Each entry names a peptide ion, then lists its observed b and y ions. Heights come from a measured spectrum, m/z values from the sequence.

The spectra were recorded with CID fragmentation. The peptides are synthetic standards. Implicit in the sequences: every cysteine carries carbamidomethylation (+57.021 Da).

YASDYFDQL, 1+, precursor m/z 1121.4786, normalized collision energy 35
990.3840;100 (b8)
862.3254;66 (b7)
747.2985;34 (b6)
887.3781;20 (y7)
600.2300;18 (b5)
685.3192;16 (y5)
522.2559;11 (y4)
437.1667;8 (b4)
800.3461;4 (y6)
375.1874;2 (y3)
958.4153;1 (y8)
322.1397;1 (b3)

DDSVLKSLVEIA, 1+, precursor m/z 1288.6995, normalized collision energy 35
1199.6519;100 (b11)
1086.5677;31 (b10)
957.5251;31 (b9)
1058.6456;15 (y10)
858.4567;14 (b8)
658.3406;11 (b6)
1173.6725;10 (y11)
745.3727;8 (b7)
530.2457;7 (b5)
759.4611;5 (y7)
872.5452;5 (y8)
971.6136;3 (y9)
417.1616;2 (b4)
631.3661;1 (y6)
544.3341;1 (y5)
431.2500;1 (y4)

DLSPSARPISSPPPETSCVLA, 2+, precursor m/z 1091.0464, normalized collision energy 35
933.4749;100 (y18(2+))
1070.5187;94 (y10)
1111.5742;93 (b11)
976.9910;41 (y19(2+))
937.5101;25 (b9)
1024.5422;20 (b10)
727.3734;17 (b7)
1157.5507;15 (y11)
1454.7196;15 (y14)
1244.5828;14 (y12)
973.4659;10 (y9)
1632.8228;9 (b16)
1531.7751;8 (b15)
1610.8207;6 (y15)
876.4131;5 (y8)
1208.6270;4 (b12)
841.4326;4 (y16(2+))
1719.8549;4 (b17)
1305.6797;3 (b13)
650.3178;2 (y6)
1681.8578;2 (y16)
549.2701;2 (y5)
884.9485;2 (y17(2+))
571.2722;1 (b6)
860.4310;1 (b17(2+))
462.2381;1 (y4)
1865.9426;1 (y18)
500.2351;1 (b5)
1768.8898;1 (y17)
805.9140;1 (y15(2+))
1402.7325;1 (b14)
824.4261;1 (b8)
1357.6667;1 (y13)
653.3435;1 (b13(2+))
766.3912;1 (b15(2+))
779.3604;1 (y7)
316.1503;1 (b3)
512.7747;1 (b10(2+))
413.2031;1 (b4)
1978.9539;1 (b19)
701.8699;1 (b14(2+))
1952.9746;1 (y19)

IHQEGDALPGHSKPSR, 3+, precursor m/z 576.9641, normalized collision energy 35
739.8710;100 (y14(2+))
433.2356;44 (y8(2+))
251.1503;32 (b2)
675.8417;30 (y13(2+))
865.4639;22 (y8)
611.3204;16 (y12(2+))
525.2961;14 (y10(2+))
864.4210;11 (b8)
379.2088;9 (b3)
680.2998;8 (b6)
751.3369;6 (b7)
359.2037;6 (y3)
508.2514;5 (b4)
487.2987;4 (y4)
356.1985;4 (y6(2+))
768.4111;2 (y7)
489.7776;2 (y9(2+))
711.3896;2 (y6)
808.4004;2 (y15(2+))
685.8442;2 (b13(2+))
621.7968;2 (b12(2+))
734.3706;1 (b14(2+))
1049.5851;1 (y10)
384.7092;1 (y7(2+))
432.7141;1 (b8(2+))
1018.4952;1 (b10)
978.5479;1 (y9)
190.1080;1 (b3(2+))
481.2405;1 (b9(2+))
582.8096;1 (y11(2+))
376.1721;1 (b7(2+))
175.1190;1 (y1)
777.8866;1 (b15(2+))
244.1530;1 (y4(2+))
574.3307;1 (y5)
1221.6334;1 (y12)
287.6690;1 (y5(2+))
262.1510;1 (y2)
1155.5542;1 (b11)
961.4738;1 (b9)
1164.6119;1 (y11)
283.1401;1 (b5(2+))
180.1055;1 (y3(2+))
254.6293;1 (b4(2+))
578.2807;1 (b11(2+))
1350.6760;1 (y13)
1370.6812;1 (b13)

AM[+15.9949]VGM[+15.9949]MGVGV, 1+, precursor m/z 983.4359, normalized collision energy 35
809.3354;100 (b8)
866.3569;30 (b9)
765.3633;27 (y8)
653.2455;17 (b6)
710.2670;11 (b7)
666.2949;9 (y7)
522.2051;5 (b5)
912.3987;4 (y9)
609.2735;2 (y6)
462.2381;2 (y5)
375.1697;1 (b4)

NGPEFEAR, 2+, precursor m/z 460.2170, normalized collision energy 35
374.6848;100 (y6(2+))
375.1987;100 (y3)
522.2671;36 (y4)
403.1956;28 (y7(2+))
246.1561;16 (y2)
748.3624;15 (y6)
651.3097;5 (y5)
175.1190;4 (y1)
172.0717;4 (b2)
398.1670;3 (b4)
674.2780;2 (b6)
805.3839;2 (y7)
545.2354;2 (b5)
269.1244;1 (b3)
745.3151;1 (b7)
326.1585;1 (y5(2+))